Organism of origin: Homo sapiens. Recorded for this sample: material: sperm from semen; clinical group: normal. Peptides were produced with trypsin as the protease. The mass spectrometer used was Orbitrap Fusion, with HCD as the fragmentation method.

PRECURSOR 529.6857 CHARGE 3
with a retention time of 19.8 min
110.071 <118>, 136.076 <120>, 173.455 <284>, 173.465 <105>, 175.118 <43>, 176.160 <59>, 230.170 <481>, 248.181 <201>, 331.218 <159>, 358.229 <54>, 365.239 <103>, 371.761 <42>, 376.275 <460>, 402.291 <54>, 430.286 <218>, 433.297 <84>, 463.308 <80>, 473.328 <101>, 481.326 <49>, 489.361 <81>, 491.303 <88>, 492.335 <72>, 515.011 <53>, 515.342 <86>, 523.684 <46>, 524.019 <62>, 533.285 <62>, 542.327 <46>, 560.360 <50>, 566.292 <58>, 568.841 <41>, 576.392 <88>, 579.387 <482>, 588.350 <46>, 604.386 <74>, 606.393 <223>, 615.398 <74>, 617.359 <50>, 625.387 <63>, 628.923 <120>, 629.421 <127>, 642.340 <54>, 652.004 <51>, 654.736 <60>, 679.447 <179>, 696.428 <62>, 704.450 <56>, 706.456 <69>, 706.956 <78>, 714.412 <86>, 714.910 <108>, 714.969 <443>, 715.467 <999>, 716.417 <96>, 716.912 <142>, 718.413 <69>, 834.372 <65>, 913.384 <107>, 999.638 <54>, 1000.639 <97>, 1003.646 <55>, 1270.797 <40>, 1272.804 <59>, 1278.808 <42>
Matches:
- [+229.1629]-TVPVK[+229.1629]IDK[+229.1629]	very high, 99%
Mods: a TMT 6/10/11-plex tag on the N-terminus, a TMT 6/10/11-plex tag on K5 and a TMT 6/10/11-plex tag on K8 | Elemental formula: C65[13C]12H134N13[15N]3O18 | Share of listed intensity explained: 34% | Bonds covered: 6 of 7 | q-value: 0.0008 | Protein: Signal recognition particle subunit SRP68 (SRP68, Q9UHB9) | Residues: 302-309 | Measured neutral mass: 1586.035 Da | Order not fixed by the main ion series: P3-V4
Annotation: [(376.275, "y1"), (491.303, "y2"), (604.386, "y3"), (481.326, "y4²⁺"), (579.387, "y6²⁺"), (628.923, "y7²⁺"), (331.218, "b1"), (430.286, "b2"), (492.335, "b5²⁺"), (606.393, "b7²⁺"), (402.291, "a2"), (523.684, "prec-H2O³⁺"), (230.170, "intact tag"), (524.019, "prec-H2O³⁺+i"), (629.421, "y7²⁺+i")]